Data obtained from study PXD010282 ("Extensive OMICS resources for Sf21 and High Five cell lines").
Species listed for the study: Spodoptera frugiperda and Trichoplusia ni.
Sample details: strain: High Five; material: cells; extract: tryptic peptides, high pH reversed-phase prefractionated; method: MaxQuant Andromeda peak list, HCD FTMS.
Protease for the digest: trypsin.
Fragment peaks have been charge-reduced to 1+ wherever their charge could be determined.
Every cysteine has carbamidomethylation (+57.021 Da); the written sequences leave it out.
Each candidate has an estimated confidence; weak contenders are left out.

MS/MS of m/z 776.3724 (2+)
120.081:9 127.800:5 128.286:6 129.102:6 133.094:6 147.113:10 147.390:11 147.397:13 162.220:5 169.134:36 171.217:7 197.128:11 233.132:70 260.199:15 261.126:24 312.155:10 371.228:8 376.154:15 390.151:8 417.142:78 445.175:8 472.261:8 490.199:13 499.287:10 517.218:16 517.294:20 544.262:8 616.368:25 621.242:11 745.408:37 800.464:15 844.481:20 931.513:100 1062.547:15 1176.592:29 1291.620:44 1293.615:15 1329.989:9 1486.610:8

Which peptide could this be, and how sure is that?
M[Oxidation]LDNMSVEVEQIK (prob. 99%)

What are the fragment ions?
* 931.513 = y8
* 233.132 = a2
* 1291.620 = y11
* 745.408 = y6
* 1176.592 = y10
* 616.368 = y5
* 261.126 = b2
* 517.294 = y4
* 844.481 = y7
* 376.154 = b3
* 260.199 = y2
* 1062.547 = y9
* 490.199 = b4
* 197.128 = b2-CH4SO
* 621.242 = b5
* 312.155 = b3-CH4SO
* 147.113 = y1
* 499.287 = y4-H2O
* 371.228 = y3-NH3
* 129.102 = y1-H2O